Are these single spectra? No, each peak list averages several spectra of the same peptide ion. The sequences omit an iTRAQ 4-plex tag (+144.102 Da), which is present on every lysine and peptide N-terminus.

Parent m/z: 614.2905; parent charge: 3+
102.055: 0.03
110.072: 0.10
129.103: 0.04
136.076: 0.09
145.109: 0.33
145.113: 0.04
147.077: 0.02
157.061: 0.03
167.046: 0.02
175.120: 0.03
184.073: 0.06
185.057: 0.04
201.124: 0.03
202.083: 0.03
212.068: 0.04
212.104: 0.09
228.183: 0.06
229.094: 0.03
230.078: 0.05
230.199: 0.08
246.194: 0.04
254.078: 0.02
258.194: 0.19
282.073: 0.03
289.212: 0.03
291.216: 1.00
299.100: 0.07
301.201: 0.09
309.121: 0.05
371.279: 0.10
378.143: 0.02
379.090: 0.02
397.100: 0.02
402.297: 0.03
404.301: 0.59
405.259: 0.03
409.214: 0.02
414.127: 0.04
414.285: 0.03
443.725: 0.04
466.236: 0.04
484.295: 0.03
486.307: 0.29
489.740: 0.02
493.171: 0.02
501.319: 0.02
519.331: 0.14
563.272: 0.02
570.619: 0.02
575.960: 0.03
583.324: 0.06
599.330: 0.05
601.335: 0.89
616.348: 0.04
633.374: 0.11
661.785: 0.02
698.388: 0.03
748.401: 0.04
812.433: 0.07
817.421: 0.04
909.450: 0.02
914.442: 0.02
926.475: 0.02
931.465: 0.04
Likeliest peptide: IIDDPNNS[Phospho]DNDIK
Reliability: 0.99
Competing matches: none
Mods: phosphorylation on S8 | Formula: C68[13C]6H122N19[15N]2O31P | Bonds covered: 12 of 12 | Stretches of unproven order: none
Peak annotations: {"tag ion": 145.109, "int. DN-CO": 202.083, "int. PN": 212.104, "int. NN": 229.094, "int. DN": 230.078, "a1": 230.199, "b1": 258.194, "y1": 291.216, "b2": 371.279, "y2": 404.301, "y6-H3PO4++": 409.214, "y7-H3PO4++": 466.236, "b3": 486.307, "y3-H2O": 501.319, "y3": 519.331, "b4-H2O": 583.324, "b4": 601.335, "y4-NH3": 616.348, "y4": 633.374, "b5": 698.388, "y5": 748.401, "b6": 812.433, "y6-H3PO4": 817.421, "b7-NH3": 909.450, "b7": 926.475, "y7-H3PO4": 931.465}

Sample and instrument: This one is from Plasmodium falciparum. Fragmented by HCD.